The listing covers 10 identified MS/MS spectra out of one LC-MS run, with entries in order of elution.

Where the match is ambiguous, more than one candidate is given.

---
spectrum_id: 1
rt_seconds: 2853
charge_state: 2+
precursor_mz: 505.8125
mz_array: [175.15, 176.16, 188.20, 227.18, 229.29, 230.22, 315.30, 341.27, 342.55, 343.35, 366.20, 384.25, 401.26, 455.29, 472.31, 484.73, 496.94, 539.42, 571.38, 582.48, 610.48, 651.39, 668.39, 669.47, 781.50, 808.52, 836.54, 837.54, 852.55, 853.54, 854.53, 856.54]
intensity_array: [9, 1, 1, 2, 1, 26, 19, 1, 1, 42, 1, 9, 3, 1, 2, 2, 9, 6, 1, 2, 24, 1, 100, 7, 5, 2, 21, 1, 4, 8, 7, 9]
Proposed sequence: (tmt)-LPVAPER (high)
Precursor mass error: -1.9 ppm
Explained peaks:
y1	175.15
a1	315.30
b1	343.35
y3-NH3	384.25
y3	401.26
y4	472.31
p-H2O 2+	496.94
b3	539.42
b4	610.48
y6	668.39
y6 isotope	669.47
b6	836.54
b6 isotope	837.54

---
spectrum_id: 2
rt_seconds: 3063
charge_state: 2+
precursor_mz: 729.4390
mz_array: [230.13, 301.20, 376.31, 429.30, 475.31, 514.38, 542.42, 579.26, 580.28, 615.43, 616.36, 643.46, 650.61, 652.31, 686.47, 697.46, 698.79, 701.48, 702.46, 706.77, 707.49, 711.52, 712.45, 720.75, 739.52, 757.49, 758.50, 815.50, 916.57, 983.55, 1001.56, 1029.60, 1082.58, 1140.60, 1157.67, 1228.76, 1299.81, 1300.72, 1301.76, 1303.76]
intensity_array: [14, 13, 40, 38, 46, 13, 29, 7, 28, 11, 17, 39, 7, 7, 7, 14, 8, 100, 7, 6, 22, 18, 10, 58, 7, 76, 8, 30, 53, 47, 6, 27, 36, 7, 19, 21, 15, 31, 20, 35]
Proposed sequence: (tmt)-AQLTNPEVK(tmt) (high)
Precursor mass error: -1.4 ppm
Protein's organism: Homo sapiens
Explained peaks:
b1	301.20
y1	376.31
b2	429.30
y2	475.31
a3	514.38
b3	542.42
y8 2+	579.26
a4	615.43
b4	643.46
y4	701.48
y4 isotope	702.46
p-H2O 2+	720.75
b5-H2O	739.52
b5	757.49
b5 isotope	758.50
y5	815.50
y6	916.57
b7	983.55
y7	1029.60
b8	1082.58
y8-NH3	1140.60
y8	1157.67

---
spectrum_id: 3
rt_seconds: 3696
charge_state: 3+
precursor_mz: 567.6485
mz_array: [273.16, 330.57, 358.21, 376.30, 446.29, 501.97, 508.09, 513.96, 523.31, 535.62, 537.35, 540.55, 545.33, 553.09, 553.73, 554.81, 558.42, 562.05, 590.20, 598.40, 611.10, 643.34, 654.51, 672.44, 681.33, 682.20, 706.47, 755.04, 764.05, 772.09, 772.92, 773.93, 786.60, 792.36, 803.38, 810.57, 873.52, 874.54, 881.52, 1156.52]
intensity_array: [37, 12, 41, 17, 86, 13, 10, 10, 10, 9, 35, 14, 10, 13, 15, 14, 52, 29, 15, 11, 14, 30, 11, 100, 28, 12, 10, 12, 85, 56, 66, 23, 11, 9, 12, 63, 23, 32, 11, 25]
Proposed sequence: (tmt)-QPLLEAC(cam)DTLRR (high)
Precursor mass error: -0.3 ppm
Protein's organism: Homo sapiens
Explained peaks:
y4 2+	273.16
b1	358.21
y7 2+	446.29
y4	545.33
y9-H2O 2+	558.42
y5-NH3	643.34
y11 2+	672.44
b4	681.33
b4 isotope	682.20
b11-H2O 2+	755.04
b11 2+	764.05
b5-H2O	792.36
y6-NH3	803.38
b5	810.57
b6	881.52
b8	1156.52

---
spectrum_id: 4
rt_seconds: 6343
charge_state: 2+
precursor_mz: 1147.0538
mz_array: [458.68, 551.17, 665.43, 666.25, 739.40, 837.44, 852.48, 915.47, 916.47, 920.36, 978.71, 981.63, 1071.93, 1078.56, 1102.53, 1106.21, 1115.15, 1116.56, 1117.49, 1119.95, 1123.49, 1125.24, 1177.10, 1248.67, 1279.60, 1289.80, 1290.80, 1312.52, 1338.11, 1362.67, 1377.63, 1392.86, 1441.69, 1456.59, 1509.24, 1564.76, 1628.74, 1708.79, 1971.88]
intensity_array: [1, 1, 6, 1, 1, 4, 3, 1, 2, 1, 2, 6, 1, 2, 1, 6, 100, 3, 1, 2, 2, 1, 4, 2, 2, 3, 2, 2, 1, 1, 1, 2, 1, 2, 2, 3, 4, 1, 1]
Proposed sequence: (tmt)-MSQYLESM(ox)QIGDTIEFR (fairly high)
Precursor mass error: -1.7 ppm
Protein's organism: Homo sapiens
Explained peaks:
y5	665.43
y5 isotope	666.25
b4	739.40
y7	837.44
b5	852.48
b6	981.63
y11	1312.52
b12	1628.74

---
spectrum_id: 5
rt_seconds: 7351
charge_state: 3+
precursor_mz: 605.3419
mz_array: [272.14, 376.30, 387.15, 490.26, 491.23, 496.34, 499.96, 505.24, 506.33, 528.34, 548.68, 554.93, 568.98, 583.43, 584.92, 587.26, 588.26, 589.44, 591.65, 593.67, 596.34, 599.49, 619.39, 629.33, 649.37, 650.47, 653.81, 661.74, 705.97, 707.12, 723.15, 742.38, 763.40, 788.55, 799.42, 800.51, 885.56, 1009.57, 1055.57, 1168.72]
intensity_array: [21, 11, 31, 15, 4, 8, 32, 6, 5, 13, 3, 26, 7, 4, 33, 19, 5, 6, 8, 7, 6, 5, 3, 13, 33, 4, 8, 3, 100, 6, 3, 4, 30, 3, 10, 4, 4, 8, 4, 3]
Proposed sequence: (tmt)-FGVFLSEVSENK(tmt) (fairly high)
Precursor mass error: +0.6 ppm
Protein's organism: Homo sapiens
Explained peaks:
y1	376.30
y2	490.26
y2 isotope	491.23
b7-H2O 2+	496.34
b8 2+	554.93
b9-H2O 2+	589.44
p-H2O 3+	599.49
y3	619.39
b10-H2O 2+	653.81
y5-NH3	788.55
b7	1009.57

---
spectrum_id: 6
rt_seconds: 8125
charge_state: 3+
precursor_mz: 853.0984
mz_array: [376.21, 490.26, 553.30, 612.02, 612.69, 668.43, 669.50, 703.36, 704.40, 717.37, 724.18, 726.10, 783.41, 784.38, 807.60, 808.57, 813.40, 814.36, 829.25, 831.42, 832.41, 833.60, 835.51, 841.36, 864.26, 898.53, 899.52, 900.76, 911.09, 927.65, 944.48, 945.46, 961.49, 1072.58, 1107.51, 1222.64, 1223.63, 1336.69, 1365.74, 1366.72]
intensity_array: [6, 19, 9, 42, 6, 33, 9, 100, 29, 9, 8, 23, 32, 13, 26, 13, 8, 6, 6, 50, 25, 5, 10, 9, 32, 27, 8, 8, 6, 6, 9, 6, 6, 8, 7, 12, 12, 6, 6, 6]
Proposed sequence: (tmt)-EMPPVDPNILDYIQPSTQDR (fairly high)
Precursor mass error: +0.0 ppm
Protein's organism: Homo sapiens
Explained peaks:
b2	490.26
y10 2+	612.02
y11 2+ or b10 2+	668.43
y6	703.36
y6 isotope	704.40
b11-H2O 2+ or b11-NH3 2+	717.37
b11 2+	726.10
b5	783.41
b5 isotope	784.38
b12 2+	807.60
y7-H2O	813.40
y7	831.42
y7 isotope	832.41
b13 2+	864.26
b6	898.53
b6 isotope	899.52
y8	944.48
y8 isotope	945.46
y9	1107.51
b9 or y10	1222.64

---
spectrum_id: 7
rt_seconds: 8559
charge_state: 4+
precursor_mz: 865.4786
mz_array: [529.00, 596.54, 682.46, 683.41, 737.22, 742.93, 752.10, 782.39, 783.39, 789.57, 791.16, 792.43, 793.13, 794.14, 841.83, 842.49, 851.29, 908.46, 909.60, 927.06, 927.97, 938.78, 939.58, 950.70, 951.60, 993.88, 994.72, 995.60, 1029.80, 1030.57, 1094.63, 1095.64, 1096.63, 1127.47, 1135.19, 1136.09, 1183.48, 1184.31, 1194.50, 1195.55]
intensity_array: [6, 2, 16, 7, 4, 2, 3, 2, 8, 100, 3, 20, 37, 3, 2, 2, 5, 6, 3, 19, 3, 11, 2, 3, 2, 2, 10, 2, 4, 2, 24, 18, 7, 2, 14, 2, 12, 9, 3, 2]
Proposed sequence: (tmt)-LEPIPEWPPLASC(cam)GVPPFQK(tmt)PLTSPSR (fairly high)
Precursor mass error: +0.4 ppm
Protein's organism: Homo sapiens
Explained peaks:
b4	682.46
b4 isotope	683.41
y20 3+	789.57
y12 2+	792.43
b6	908.46
b6 isotope	909.60
b15 2+	938.78
y15 2+	950.70
y17 2+	1029.80
b7	1094.63
b7 isotope	1095.64
y20 2+	1183.48

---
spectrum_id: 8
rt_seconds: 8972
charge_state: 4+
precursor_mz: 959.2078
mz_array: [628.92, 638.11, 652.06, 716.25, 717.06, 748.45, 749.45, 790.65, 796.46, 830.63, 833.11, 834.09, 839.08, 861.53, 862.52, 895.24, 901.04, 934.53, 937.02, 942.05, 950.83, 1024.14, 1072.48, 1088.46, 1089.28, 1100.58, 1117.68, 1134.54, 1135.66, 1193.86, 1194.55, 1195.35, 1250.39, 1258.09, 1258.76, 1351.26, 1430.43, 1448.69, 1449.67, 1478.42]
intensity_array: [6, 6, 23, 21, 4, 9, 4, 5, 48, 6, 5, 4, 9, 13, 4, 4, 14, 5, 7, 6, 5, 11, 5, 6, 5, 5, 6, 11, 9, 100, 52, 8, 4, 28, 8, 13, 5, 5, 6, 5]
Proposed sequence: (tmt)-GQWFIDGTWQPLEEEESNLIEQEHLNC(cam)FR (fairly high)
Precursor mass error: +0.7 ppm
Protein's organism: Homo sapiens
Explained peaks:
b4	748.45
b4 isotope	749.45
y19 3+	796.46
y20 3+	839.08
b5	861.53
b5 isotope	862.52
y21 3+	901.04
b8-NH3	1117.68
b8	1134.54
b8 isotope	1135.66
y19 2+	1193.86
b10	1448.69

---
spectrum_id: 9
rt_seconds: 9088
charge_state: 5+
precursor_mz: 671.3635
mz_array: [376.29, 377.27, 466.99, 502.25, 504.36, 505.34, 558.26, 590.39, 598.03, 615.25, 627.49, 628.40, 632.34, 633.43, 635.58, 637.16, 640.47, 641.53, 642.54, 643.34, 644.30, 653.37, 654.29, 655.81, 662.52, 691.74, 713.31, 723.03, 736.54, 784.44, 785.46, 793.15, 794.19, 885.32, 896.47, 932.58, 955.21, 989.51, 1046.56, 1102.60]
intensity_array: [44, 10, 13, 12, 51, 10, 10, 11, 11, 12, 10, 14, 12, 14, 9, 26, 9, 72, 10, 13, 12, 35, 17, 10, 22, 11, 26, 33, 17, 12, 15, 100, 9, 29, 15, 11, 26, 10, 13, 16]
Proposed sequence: (tmt)-TVLELM(ox)NPEAQLPQVYPFAADLYQK(tmt) (fairly high)
Precursor mass error: -0.6 ppm
Protein's organism: Homo sapiens
Explained peaks:
y1	376.29
y1 isotope	377.27
y2	504.36
y2 isotope	505.34
y9 2+	641.53
y10 2+	723.03
b5	785.46
b12 2+	793.15
y13 2+	885.32
b6	932.58
b15 2+	955.21
b7	1046.56

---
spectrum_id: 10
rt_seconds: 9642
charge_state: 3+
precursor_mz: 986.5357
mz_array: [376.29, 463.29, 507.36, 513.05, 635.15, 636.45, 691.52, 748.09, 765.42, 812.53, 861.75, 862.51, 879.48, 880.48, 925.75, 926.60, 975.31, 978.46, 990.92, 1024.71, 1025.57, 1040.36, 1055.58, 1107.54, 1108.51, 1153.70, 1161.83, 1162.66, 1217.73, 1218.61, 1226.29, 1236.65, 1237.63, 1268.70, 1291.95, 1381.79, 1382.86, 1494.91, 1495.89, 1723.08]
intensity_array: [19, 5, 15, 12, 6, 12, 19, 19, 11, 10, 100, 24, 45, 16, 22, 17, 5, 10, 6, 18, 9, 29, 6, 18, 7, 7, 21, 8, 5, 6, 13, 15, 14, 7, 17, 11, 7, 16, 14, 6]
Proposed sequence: (tmt)-VNINAALVEDIINLEEVNEEMK(tmt) (high)
Precursor mass error: +0.7 ppm
Protein's organism: Homo sapiens
Explained peaks:
y1	376.29
b7 2+	463.29
y2	507.36
b8 2+	513.05
y3	636.45
b11 2+	691.52
b12 2+	748.09
y4	765.42
b6	812.53
b14 2+	861.75
y5	879.48
y5 isotope	880.48
b7	925.75
b7 isotope	926.60
y6	978.46
b16 2+	990.92
b8	1024.71
b8 isotope	1025.57
b17 2+	1040.36
y7	1107.54
y7 isotope	1108.51
b9	1153.70
b19 2+	1161.83
y8-H2O	1218.61
b20 2+	1226.29
y8	1236.65
y8 isotope	1237.63
b10	1268.70
b21 2+	1291.95
b11	1381.79
b11 isotope	1382.86
b12	1494.91
b12 isotope	1495.89

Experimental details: Taxon: Homo sapiens. Conditions of this sample: fraction: 2. The protein sample was treated with trypsin for digestion. How were the spectra acquired? On Orbitrap Fusion Lumos, using CID. Fragment m/z values are accurate only to about 0.5.